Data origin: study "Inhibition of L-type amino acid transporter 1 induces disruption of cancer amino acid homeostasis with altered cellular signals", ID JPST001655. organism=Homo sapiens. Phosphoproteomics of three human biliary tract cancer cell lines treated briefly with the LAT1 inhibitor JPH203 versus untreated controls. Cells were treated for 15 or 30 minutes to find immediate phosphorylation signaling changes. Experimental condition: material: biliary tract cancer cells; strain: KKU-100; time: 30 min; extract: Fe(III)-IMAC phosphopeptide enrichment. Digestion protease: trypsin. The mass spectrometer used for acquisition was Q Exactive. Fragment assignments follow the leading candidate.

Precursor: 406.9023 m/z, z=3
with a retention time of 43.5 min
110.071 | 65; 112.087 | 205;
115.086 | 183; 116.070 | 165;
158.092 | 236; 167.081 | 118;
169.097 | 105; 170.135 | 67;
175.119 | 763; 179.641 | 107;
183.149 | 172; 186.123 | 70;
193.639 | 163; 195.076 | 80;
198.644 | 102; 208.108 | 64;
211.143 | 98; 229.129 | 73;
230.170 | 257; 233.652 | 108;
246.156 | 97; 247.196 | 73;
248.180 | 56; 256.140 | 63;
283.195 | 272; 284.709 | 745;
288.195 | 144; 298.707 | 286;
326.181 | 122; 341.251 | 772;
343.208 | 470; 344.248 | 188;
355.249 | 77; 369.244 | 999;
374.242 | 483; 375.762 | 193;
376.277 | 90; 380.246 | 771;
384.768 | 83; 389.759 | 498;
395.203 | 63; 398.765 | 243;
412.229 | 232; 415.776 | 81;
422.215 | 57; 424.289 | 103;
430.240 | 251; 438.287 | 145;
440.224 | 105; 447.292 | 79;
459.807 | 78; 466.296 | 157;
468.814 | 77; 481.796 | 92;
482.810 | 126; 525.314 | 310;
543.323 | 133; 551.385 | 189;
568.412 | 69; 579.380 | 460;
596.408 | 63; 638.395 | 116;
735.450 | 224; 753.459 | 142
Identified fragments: imm R-NH3 = 112.087 | y1-NH3 = 158.092 | int PA = 169.097 | y1 = 175.119 | int PL-CO = 183.149 | b1²⁺ = 193.639 | int PL = 211.143 | y2-NH3 = 229.129 | cleaved tag = 230.170 | b2-NH3²⁺ = 233.652 | y2 = 246.156 | b3²⁺ = 298.707 | y3-NH3 = 326.181 | y3 = 343.208 | b4²⁺ = 355.249 | p-H3PO4³⁺ = 374.242 | b5-H3PO4²⁺ = 389.759 | y4-H3PO4 = 412.229 | b6-H3PO4²⁺ = 438.287 | b2-NH3 = 466.296 | y5-H3PO4 = 525.314 | a3 = 568.412 | b3-NH3 = 579.380 | b3 = 596.408 | y6-H3PO4 = 638.395 | y7-H3PO4 = 735.450
Candidates: {"[+229.1629]-RPLIS[+79.9663]PAR": "99%"}
PTMs: a TMT 6/10/11-plex tag on the N-terminus and phosphorylation on S5; Explained intensity: 45%; Bond coverage: 6 of 7; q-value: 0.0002; Observed mass: 1217.685 Da